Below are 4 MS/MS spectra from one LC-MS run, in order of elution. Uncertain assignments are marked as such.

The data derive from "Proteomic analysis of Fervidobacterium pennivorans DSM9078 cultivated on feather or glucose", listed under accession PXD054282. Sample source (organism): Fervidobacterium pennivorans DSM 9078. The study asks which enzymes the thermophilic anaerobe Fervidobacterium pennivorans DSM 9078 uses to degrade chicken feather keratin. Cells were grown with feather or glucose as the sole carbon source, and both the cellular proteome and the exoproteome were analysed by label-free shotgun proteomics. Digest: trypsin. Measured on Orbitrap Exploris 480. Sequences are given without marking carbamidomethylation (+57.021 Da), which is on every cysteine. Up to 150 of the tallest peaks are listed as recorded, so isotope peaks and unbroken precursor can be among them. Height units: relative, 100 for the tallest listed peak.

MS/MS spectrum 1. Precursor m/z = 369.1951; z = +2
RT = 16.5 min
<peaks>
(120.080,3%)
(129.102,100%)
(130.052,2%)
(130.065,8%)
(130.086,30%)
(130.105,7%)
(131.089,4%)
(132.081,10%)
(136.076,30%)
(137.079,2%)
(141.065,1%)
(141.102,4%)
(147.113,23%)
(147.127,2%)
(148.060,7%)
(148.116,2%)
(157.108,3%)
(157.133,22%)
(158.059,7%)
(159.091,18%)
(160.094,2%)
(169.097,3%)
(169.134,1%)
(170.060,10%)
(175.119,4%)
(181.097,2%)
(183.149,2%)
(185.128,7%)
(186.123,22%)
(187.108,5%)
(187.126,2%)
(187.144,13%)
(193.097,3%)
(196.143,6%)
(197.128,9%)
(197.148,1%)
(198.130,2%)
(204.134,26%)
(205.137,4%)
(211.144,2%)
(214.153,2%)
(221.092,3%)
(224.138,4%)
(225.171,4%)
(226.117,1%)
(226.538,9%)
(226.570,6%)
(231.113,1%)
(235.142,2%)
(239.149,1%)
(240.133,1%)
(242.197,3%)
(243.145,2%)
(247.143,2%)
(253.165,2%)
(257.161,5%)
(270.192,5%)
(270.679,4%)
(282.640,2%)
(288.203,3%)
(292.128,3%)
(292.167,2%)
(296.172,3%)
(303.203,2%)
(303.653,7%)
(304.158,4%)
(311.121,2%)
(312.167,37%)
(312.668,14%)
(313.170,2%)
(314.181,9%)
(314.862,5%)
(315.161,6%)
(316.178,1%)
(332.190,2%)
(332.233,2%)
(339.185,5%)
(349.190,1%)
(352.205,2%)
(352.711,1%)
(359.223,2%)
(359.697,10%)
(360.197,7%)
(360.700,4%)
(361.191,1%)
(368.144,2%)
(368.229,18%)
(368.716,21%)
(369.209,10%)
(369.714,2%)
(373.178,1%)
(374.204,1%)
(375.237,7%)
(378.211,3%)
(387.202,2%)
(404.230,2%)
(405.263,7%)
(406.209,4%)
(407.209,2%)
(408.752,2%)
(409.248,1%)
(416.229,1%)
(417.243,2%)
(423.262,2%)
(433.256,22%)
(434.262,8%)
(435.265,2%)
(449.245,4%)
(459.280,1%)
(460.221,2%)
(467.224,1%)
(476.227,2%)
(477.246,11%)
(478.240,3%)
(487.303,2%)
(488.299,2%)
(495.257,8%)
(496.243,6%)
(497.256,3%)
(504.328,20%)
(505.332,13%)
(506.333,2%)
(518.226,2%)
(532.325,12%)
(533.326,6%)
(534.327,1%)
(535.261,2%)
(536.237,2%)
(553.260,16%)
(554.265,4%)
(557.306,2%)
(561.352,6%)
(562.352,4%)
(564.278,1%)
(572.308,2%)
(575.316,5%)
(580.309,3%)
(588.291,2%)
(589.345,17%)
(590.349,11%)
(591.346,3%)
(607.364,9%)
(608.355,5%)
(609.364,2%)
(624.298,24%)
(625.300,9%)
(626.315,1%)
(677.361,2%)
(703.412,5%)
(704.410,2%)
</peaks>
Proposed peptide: LAGKGYE
P(correct): 65%
Lower-ranked matches: nothing close
Precursor neutral mass: 736.376 Da
Labelled peaks: y1-H2O at 130.052 | Imm-Y at 136.076 | Imm-Y isotope at 137.079 | y1 at 148.060 | a2 at 157.133 | b2 at 185.128 | a3 at 214.153 | b3-H2O at 224.138 | y2 at 311.121 | y4 at 496.243 | y5-NH3 at 536.237 | y5 at 553.260 | y5 isotope at 554.265 | y6 at 624.298 | y6 isotope at 625.300

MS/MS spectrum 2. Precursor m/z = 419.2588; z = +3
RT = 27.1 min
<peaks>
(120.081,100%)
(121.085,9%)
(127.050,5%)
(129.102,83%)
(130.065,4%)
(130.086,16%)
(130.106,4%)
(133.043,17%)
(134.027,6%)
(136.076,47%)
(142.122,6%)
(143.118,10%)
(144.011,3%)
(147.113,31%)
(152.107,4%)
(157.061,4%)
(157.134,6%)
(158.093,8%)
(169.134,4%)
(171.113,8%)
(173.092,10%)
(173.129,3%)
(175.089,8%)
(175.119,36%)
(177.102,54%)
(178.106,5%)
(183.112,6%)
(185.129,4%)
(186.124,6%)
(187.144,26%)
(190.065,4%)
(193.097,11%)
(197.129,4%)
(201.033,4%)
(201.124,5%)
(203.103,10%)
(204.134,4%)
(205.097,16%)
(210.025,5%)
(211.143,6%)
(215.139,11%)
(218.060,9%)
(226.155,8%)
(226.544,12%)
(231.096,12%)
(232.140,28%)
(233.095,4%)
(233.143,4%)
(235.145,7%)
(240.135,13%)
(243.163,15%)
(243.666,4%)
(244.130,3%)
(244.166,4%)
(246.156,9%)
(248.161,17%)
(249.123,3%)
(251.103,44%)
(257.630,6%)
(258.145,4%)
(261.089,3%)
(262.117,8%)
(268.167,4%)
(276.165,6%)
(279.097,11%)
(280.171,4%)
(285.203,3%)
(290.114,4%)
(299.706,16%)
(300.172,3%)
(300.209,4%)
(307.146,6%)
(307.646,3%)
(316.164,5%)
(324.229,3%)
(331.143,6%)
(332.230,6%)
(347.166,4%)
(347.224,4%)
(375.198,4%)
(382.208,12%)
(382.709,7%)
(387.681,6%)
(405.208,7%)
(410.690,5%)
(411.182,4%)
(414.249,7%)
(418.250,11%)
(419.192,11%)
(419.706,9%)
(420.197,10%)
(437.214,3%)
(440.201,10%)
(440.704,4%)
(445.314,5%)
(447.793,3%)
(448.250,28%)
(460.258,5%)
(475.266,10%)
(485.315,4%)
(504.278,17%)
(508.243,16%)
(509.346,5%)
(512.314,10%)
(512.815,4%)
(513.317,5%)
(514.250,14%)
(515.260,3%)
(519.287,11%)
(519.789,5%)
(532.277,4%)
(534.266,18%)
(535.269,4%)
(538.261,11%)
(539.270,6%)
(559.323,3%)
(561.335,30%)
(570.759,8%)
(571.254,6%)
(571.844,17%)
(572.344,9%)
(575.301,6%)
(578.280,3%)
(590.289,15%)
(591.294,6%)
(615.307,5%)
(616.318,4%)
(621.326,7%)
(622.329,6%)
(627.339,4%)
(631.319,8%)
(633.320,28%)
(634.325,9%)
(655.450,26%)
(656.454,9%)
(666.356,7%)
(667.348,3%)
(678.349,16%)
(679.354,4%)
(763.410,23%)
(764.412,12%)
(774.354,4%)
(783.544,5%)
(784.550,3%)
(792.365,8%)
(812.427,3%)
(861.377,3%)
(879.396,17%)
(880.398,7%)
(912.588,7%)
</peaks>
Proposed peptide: LTEEKPLLGKK
P(correct): 90%
Lower-ranked matches: nothing close
Elemental formula: C57H102N14O17; Theoretical neutral mass: 1254.7547 Da; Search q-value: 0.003; Precursor neutral mass: 1254.755 Da
Labelled peaks: y1-H2O at 129.102 | y1-NH3 at 130.086 | y1-H2O isotope at 130.106 | y1 at 147.113 | a2 at 187.144 | b2-H2O at 197.129 | b2 at 215.139 | y3 at 332.230 | y4 at 445.314 | y8-H2O 2+ at 447.793 | y9-H2O 2+ at 512.314 | y9-H2O 2+ isotope at 512.815 | y9-H2O 2+ 2nd isotope at 513.317 | y10 2+ at 571.844 | y10 2+ isotope at 572.344 | y6 at 655.450 | y6 isotope at 656.454 | y7 at 783.544 | y7 isotope at 784.550 | y8 at 912.588

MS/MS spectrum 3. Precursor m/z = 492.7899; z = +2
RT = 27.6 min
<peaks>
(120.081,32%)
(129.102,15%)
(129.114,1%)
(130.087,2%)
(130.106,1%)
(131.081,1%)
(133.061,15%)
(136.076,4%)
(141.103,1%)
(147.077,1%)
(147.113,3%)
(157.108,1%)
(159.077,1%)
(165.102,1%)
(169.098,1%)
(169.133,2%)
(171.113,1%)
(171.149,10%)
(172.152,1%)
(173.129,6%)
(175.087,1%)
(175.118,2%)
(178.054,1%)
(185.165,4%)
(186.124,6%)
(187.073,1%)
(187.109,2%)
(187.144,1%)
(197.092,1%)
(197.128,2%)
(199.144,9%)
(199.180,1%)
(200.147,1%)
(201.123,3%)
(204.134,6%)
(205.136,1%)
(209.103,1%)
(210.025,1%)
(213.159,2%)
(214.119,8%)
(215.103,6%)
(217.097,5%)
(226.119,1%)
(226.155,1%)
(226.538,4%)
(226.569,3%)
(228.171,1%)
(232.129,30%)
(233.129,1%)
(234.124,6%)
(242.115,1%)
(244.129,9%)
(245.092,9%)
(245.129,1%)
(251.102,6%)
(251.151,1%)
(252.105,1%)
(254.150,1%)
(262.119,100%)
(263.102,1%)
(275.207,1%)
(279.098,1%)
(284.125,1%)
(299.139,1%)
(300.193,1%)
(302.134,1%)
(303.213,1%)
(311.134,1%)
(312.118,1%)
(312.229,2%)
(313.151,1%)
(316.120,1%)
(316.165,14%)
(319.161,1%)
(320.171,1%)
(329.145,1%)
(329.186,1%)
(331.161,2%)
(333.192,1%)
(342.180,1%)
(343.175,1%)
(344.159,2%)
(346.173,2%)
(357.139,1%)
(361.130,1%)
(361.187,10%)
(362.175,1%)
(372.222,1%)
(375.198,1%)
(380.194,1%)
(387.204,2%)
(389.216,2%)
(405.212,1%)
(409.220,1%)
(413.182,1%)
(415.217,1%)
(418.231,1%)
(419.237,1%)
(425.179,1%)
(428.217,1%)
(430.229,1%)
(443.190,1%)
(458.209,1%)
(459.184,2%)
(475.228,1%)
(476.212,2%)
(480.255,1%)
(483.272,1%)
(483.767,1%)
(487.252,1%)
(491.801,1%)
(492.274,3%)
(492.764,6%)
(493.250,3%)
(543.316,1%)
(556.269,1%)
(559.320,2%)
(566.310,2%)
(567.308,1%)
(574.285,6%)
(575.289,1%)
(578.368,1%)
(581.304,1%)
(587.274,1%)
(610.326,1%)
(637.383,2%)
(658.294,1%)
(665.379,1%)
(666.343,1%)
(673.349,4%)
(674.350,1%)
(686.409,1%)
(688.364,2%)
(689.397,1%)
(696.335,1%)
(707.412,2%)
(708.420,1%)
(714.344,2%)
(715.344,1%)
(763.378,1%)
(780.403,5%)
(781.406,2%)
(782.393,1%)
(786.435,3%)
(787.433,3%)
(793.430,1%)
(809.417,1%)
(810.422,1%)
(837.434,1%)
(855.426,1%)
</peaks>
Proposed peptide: VVIVSDKPQ
P(correct): 65%
Lower-ranked matches: nothing close
Precursor neutral mass: 983.565 Da
Labelled peaks: y1 at 147.077 | a2 at 171.149 | a2 isotope at 172.152 | b2 at 199.144 | b2 isotope at 200.147 | y2-H2O at 226.119 | y2 at 244.129 | b3 at 312.229 | y3 at 372.222 | y4 at 487.252 | y5-H2O at 556.269 | y5 at 574.285 | y5 isotope at 575.289 | y6 at 673.349 | y6 isotope at 674.350 | y7 at 786.435 | y7 isotope at 787.433

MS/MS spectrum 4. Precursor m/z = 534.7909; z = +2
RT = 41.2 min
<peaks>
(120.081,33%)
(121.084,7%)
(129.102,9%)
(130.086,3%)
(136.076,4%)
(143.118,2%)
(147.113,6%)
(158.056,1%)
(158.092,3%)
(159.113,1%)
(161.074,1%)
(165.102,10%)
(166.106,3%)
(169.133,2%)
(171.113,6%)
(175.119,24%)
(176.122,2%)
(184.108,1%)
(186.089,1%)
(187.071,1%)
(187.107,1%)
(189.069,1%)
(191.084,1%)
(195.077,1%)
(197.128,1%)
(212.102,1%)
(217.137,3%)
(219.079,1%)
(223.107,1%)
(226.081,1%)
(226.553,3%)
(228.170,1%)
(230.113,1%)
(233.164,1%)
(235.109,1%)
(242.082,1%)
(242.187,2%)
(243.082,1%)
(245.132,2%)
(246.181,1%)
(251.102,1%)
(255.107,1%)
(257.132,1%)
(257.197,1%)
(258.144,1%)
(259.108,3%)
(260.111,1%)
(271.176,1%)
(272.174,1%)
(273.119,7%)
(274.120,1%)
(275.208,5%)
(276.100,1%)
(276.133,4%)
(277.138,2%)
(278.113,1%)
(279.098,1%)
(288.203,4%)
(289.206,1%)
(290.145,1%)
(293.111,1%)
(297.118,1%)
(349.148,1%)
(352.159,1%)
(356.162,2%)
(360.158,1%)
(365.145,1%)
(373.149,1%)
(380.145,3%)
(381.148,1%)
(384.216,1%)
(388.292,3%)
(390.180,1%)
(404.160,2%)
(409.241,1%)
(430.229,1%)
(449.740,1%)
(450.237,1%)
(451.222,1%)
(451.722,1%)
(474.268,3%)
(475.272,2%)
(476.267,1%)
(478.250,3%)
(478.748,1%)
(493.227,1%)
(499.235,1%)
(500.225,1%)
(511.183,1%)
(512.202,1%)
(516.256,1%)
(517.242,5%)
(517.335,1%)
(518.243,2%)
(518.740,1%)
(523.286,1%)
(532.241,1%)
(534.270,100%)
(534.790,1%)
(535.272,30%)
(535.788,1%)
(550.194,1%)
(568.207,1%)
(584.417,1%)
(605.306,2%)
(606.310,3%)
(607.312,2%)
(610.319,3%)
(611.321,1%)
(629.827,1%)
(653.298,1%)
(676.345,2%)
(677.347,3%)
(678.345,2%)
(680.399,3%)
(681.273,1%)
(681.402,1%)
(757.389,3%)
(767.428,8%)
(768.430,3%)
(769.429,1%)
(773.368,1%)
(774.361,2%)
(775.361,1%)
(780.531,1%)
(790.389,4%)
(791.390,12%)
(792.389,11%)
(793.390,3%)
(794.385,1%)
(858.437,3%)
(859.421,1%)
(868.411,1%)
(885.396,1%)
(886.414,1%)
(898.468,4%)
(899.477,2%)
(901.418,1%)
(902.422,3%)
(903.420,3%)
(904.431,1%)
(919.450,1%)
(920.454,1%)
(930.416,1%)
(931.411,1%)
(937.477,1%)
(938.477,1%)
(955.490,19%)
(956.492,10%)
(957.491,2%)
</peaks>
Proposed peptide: IGMSYEIKK
P(correct): 99%
Lower-ranked matches: nothing close
Elemental formula: C48H81N11O14S; Theoretical neutral mass: 1067.5685 Da; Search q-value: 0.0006; Precursor neutral mass: 1067.567 Da
Labelled peaks: y1-H2O at 129.102 | y1-NH3 at 130.086 | Imm-Y at 136.076 | a2 at 143.118 | y1 at 147.113 | b2 at 171.113 | y2-H2O at 257.197 | y2 at 275.208 | int GMS at 276.100 | int SYE at 380.145 | int SYE isotope at 381.148 | y6 2+ at 384.216 | y3 at 388.292 | y7 2+ at 449.740 | y8 2+ at 478.250 | y8 2+ isotope at 478.748 | int SYEI at 493.227 | int MSYE at 511.183 | y4 at 517.335 | precursor 2+ at 534.790 | y5 at 680.399 | y5 isotope at 681.402 | y6 at 767.428 | y6 isotope at 768.430 | y6 2nd isotope at 769.429 | y7 at 898.468 | y7 isotope at 899.477 | y8-H2O at 937.477 | y8-H2O isotope at 938.477 | y8 at 955.490 | y8 isotope at 956.492 | y8 2nd isotope at 957.491